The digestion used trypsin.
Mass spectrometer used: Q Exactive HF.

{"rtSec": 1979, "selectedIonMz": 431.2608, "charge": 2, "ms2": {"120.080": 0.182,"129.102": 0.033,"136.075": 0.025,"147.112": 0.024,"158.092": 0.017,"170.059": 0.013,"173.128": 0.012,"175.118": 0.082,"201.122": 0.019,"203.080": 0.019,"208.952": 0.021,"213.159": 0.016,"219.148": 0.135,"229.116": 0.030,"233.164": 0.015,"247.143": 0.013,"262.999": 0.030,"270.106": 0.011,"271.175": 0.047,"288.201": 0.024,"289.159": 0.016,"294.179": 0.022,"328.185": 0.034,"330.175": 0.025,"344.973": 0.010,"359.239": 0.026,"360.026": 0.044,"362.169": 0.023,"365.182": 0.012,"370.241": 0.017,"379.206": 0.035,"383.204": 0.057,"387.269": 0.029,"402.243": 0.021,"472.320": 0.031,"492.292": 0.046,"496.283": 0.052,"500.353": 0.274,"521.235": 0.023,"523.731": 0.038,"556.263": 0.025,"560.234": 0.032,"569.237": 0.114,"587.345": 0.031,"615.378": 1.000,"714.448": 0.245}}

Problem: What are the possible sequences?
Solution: FVDLVLR
Posterior probability: 0.99

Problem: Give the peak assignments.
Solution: y5 (615.38), y4 (500.35), y6 (714.45), imm F (120.08), a2 (219.15), y1 (175.12), y2-NH3 (271.18), int VDL (328.19), int DL (229.12), y3 (387.27), y2 (288.20), b3 (362.17), int DL-CO (201.12), y3-NH3 (370.24), y1-NH3 (158.09), int LV (213.16), b2 (247.14)

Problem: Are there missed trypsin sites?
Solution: Missed cleavages: none.

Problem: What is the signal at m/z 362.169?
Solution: It is b3 at m/z 362.169: the first 3 residues (FVD), charge 1+.

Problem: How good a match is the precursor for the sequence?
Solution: Theoretical m/z = 431.2633, thus error = -5.7 ppm.